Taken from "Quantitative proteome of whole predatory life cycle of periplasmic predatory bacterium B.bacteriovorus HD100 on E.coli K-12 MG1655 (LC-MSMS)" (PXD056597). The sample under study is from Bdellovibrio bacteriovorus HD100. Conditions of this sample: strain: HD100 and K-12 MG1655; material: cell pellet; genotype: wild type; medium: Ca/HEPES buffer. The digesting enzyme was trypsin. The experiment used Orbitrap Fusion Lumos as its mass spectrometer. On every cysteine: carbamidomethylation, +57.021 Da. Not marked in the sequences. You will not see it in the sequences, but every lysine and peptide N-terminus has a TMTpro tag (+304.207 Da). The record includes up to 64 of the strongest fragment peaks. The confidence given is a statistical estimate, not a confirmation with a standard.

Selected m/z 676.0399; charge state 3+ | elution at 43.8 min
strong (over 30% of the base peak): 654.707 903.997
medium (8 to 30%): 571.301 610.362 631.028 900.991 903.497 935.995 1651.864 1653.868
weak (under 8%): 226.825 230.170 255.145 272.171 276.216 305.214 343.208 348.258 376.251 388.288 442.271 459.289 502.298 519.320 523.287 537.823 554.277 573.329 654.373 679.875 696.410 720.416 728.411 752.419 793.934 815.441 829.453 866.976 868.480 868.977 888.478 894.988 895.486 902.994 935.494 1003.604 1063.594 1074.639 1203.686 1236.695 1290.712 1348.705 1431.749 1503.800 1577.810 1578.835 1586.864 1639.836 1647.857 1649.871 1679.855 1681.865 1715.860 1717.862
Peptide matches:
* AM(ox)NVSEAKPMAPR, probability 0.90
Modified residues: oxidation on M2
Monoisotopic mass: 2025.0996 Da
Error: -0.9 ppm
Intensity explained: 41%
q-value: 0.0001
Measured neutral mass: 2025.098 Da
Peak assignments:
y2: 272.171
y3: 343.208
y5: 571.301
y6: 1003.604
y6²⁺: 502.298
y7: 1074.639
y7²⁺: 537.823
y8: 1203.686
y9: 1290.712
y11²⁺: 752.419
b1: 376.251
b2: 523.287
b8²⁺: 728.411
y2-NH3: 255.145
y5-NH3: 554.277
y12-CH4SO: 1586.864
b2-CH4SO: 459.289
b3-CH4SO: 573.329
b6-CH4SO: 888.478
b11-H2O²⁺: 868.977
a1: 348.258
precursor-CH4SO³⁺: 654.707
intact tag: 305.214